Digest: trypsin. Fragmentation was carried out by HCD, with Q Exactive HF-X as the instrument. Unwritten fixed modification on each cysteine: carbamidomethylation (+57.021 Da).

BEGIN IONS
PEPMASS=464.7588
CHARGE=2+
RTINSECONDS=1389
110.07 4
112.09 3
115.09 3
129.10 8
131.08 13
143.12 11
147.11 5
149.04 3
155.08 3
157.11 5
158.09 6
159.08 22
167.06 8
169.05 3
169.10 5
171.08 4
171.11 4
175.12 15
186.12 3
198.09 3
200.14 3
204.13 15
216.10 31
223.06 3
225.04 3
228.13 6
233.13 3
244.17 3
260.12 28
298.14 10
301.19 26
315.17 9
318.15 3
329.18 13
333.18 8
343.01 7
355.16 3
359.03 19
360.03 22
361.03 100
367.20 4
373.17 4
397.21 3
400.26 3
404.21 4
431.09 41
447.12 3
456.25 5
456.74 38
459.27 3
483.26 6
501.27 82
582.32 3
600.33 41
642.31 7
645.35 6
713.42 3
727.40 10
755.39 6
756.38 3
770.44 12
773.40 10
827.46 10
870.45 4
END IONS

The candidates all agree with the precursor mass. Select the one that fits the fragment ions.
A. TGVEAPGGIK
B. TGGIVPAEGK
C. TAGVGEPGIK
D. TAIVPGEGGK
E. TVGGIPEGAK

Select B (TGGIVPAEGK). The counts of b and y ions that match are 4 for A, 12 for B, 4 for C, 3 for D and 5 for E.

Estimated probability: 99%
Annotation: 129.10 is y1-H2O, 131.08 is a2, 147.11 is y1, 159.08 is b2, 186.12 is y2-H2O, 198.09 is b3-H2O, 204.13 is y2, 216.10 is b3, 228.13 is int GGI, 298.14 is int PAE, 301.19 is a4, 315.17 is y3-H2O, 329.18 is b4, 333.18 is y3, 355.16 is int PAEG, 397.21 is int VPAE, 404.21 is y4, 483.26 is y5-H2O, 501.27 is y5, 582.32 is y6-H2O, 600.33 is y6, 713.42 is y7, 770.44 is y8, 827.46 is y9